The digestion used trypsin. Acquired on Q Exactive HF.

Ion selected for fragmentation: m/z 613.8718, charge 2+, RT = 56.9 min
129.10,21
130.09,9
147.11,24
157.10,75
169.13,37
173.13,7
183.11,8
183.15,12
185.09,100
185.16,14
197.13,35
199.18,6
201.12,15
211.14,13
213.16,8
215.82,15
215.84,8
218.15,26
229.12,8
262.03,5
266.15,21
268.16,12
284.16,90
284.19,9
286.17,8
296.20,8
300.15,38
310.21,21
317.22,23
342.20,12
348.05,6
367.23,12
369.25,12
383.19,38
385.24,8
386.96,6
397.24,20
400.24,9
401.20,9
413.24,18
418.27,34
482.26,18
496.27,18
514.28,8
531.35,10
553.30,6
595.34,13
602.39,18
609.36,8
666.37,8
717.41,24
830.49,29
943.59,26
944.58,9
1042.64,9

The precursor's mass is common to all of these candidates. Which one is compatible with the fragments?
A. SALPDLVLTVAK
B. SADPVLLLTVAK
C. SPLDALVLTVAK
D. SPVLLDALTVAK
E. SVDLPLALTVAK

D, namely SPVLLDALTVAK. The b and y ions that match come to 5 for A, 5 for B, 7 for C, 13 for D and 6 for E.

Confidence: 99%
Peaks accounted for: 185.09 [b2] | 284.16 [b3] | 157.10 [a2] | 300.15 [int. LDA] | 169.13 [int. PV-CO] | 197.13 [int. PV] | 418.27 [y4] | 830.49 [y8] | 943.59 [y9] | 218.15 [y2] | 717.41 [y7] | 147.11 [y1] | 317.22 [y3] | 310.21 [int. PVL] | 266.15 [b3-H2O] | 129.10 [y1-H2O] | 397.24 [b4] | 413.24 [int. LLDA] | 602.39 [y6] | 201.12 [y2-NH3] | 185.16 [int. VL-CO] | 342.20 [int. LLD] | 268.16 [int. ALT-H2O] | 369.25 [a4] | 531.35 [y5] | 130.09 [y1-NH3] | 401.20 [int. DALT] | 1042.64 [y10] | 609.36 [int. PVLLDA] | 229.12 [int. LD] | 213.16 [int. VL] | 385.24 [int. ALTV] | 286.17 [int. ALT]